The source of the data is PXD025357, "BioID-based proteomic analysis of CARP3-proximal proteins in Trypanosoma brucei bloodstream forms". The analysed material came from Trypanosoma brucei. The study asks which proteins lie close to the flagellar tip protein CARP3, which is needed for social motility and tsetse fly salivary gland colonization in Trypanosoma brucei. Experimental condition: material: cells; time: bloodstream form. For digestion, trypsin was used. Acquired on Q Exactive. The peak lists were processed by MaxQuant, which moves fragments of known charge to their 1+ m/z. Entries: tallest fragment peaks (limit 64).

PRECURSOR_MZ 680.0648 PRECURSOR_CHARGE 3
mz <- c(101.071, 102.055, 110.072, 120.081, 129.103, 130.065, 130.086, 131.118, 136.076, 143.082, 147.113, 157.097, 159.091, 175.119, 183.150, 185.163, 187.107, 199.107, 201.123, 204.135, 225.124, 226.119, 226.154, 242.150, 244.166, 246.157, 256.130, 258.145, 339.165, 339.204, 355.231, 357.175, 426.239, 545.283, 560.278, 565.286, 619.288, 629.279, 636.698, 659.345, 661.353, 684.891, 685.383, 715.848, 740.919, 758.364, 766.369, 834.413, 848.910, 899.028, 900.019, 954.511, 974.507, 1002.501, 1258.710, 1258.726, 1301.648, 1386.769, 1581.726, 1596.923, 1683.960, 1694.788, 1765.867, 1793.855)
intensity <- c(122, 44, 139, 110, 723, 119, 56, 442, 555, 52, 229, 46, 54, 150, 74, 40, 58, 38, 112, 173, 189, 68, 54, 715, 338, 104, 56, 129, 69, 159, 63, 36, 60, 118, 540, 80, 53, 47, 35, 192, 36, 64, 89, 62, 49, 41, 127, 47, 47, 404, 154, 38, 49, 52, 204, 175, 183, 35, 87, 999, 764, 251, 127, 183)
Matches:
1. LQLSPIQPK(cam)RPAATYLGK 35%
2. none of these 65%
Fragment matches: 101.071 -> imm. Q; 129.103 -> y_1-H2O; 130.086 -> y_1-NH3; 136.076 -> imm. Y; 143.082 -> internal AA; 147.113 -> y_1; 187.107 -> y_2-NH3; 201.123 -> internal LS; 204.135 -> y_2; 225.124 -> b_2-NH3; 226.119 -> internal QP; 242.150 -> b_2; 339.204 -> internal PIQ; 355.231 -> b_3; 684.891 -> y_12-H2O^2; 685.383 -> y_12-NH3^2; 899.028 -> y_16^2; 1258.726 -> y_11; 1596.923 -> y_14; 1683.960 -> y_15